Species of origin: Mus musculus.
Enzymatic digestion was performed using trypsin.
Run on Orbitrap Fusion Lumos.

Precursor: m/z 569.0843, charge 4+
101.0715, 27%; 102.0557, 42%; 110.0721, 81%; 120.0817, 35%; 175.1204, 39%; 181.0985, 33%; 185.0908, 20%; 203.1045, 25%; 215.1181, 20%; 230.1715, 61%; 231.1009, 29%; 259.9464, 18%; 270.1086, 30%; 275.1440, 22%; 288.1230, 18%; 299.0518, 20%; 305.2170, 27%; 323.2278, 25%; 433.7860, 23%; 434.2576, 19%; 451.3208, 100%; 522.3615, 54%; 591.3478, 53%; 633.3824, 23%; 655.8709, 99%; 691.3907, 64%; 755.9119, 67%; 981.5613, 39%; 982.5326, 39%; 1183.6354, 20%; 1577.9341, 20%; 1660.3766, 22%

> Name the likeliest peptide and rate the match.
[TMTpro]-K[TMTpro]EWEEAELQAK[TMTpro]
Reliability: near certain, 99%
Not ruled out: n/a

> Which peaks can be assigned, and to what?
m/z 101.0715: imm(Q)
m/z 102.0557: imm(E)
m/z 305.2170: intact tag
m/z 433.7860: b2++
m/z 451.3208: y1
m/z 522.3615: y2
m/z 591.3478: b4++
m/z 655.8709: b5++
m/z 691.3907: b6++
m/z 755.9119: b7++